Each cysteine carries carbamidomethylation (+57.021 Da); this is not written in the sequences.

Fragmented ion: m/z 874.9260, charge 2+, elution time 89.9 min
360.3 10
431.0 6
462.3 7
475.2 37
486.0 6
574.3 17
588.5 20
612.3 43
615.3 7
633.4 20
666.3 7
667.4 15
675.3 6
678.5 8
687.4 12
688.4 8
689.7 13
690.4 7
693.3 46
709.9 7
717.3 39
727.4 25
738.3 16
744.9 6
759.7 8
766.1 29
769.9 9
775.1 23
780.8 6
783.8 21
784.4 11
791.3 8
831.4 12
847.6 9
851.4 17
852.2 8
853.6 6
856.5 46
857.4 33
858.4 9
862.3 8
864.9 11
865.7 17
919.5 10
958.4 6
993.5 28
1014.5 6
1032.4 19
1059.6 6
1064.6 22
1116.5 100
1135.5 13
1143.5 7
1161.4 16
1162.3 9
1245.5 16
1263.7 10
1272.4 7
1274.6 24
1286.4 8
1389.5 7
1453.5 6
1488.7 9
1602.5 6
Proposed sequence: LFDQEPDLTEEALTK
Certainty: good, 90%
Alternatives: none in contention
Modified residues: none
Calculated mass: 1747.8516 Da
Precursor mass error: -8.1 ppm
Matched intensity: 23%
Backbone bonds with an ion: 7 of 14
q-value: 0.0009
Protein match: Histone-lysine N-methyltransferase, H3 lysine-36 specific (SET2, P46995)
Protein positions: 29-43
Measured neutral mass: 1747.837 Da
Order not shown by the fragments: L1-F2, P6-L8, E10-T14
Matched peaks: y_6 690.4 | y_7 791.3 | y_10 1116.5 | y_11 1245.5 | y_12 2+ 687.4 | y_13 1488.7 | y_13 2+ 744.9 | b_5 633.4 | b_8 958.4 | b_9 1059.6 | b_14 1602.5 | y_12-H2O 2+ 678.5 | b_4-H2O 486.0 | b_5-H2O 615.3 | prec-H2O 2+ 865.7

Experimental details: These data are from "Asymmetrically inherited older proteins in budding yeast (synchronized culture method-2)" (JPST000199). The sample comes from Saccharomyces cerevisiae. Proteolysis: trypsin. Mass spectrometer used: LTQ Orbitrap. Expect fragment mass errors of up to 0.5 m/z.